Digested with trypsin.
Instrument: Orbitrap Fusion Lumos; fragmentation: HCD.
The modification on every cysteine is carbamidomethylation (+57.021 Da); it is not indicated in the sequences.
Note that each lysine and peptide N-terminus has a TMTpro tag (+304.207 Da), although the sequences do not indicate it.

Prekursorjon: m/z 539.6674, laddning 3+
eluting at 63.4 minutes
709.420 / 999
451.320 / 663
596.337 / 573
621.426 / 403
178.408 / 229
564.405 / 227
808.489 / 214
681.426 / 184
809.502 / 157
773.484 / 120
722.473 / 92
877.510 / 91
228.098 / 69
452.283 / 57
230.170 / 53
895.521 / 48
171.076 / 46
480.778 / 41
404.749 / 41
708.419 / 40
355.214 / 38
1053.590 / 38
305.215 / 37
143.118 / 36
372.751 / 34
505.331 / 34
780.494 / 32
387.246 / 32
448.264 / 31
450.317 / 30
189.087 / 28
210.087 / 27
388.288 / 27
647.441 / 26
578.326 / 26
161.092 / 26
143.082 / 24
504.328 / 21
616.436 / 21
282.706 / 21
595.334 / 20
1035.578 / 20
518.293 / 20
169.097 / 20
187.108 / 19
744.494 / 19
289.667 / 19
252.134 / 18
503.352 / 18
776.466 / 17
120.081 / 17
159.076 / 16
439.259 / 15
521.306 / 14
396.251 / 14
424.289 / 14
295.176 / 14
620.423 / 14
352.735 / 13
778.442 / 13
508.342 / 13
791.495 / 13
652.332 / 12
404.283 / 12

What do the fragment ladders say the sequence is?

For precursor m/z 539.6674 and charge 3+: neutral mass 1615.980 Da.

In the y series, reading runs from the C-terminus and begins at water plus a proton (19.018):
y1 451.320: +432.302 = K(+304.21)
y2 564.405: +113.085 = L/I
y3 621.426: +57.021 = G
y4 722.473: +101.047 = T
y5 809.502: +87.029 = S
Difference between MH+ and the last y ion: 807.49 = a stretch that the mass alone does not identify

b ions, from the N-terminus, starting at a proton (1.007):
b1 452.283: +451.276 = F with the terminal +304.21
b3 596.337: +144.054 = a gap that could be G + S
b4 709.420: +113.083 = L/I
b5 808.489: +99.069 = V
b6 895.521: +87.032 = S
b8 1053.590: +158.069 = a gap that could be A + S, or G + T
Subtracting water and the last b ion from MH+: 545.39 = a gap that could be K(+304.21) + L/I

Putting the steps together: F[144.054]LVSTGLK. This is not a full sequence. Any L could be I.

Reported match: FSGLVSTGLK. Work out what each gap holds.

- SG: calculated 144.053, observed 144.054
The peptide's calculated mass is 1615.979 Da.

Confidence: secure
Ions assigned:
  120.081 imm F
  159.076 internal TG
  161.092 internal ST-CO
  169.097 internal VS-H2O
  171.076 internal ST-H2O
  187.108 internal VS
  189.087 internal ST
  282.706 y2++
  305.215 tag ion
  352.735 y4-H2O++
  396.251 y5-H2O++
  424.289 a1
  451.320 y1
  452.283 b1
  521.306 b2-H2O
  564.405 y2
  578.326 b3-H2O
  596.337 b3
  621.426 y3
  681.426 a4
  709.420 b4
  722.473 y4
  780.494 a5
  791.495 y5-H2O
  808.489 b5
  809.502 y5
  877.510 b6-H2O
  895.521 b6
  1035.578 b8-H2O
  1053.590 b8